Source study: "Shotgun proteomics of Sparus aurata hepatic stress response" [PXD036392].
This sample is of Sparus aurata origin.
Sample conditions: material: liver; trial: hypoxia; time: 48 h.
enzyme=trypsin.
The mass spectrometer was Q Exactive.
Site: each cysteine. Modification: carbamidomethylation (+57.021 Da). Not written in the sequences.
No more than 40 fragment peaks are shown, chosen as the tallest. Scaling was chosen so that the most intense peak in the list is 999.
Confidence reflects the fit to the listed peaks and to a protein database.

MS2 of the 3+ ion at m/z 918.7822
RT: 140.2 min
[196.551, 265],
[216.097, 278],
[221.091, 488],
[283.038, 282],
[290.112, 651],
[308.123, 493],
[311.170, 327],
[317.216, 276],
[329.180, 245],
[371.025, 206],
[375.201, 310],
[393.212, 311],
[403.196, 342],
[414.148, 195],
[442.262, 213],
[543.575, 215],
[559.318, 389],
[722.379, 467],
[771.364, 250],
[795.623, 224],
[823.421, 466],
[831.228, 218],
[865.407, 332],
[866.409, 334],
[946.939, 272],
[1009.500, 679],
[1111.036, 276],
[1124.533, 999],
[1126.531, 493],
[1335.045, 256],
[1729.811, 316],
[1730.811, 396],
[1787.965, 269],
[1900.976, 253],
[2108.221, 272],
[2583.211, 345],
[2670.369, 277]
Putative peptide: YGSIINTIYPASGGTIDWTYNQGIK with a sodium ion in place of a proton (+21.982 Da); the site is not settled (prob. 40%)
Fragment matches: 216.10 is int(NT) | 221.09 is b2 | 290.11 is b3-H2O | 308.12 is b3 | 311.17 is int(INT-H2O) | 317.22 is y3 | 329.18 is int(INT) | 403.20 is b4-H2O | 442.26 is int(IINT) | 559.32 is y5 | 722.38 is y6 | 823.42 is y7 | 865.41 is y16++ | 946.94 is y17++ | 1009.50 is y8 | 1111.04 is y20++ | 1729.81 is y16 | 1730.81 is y16 iso1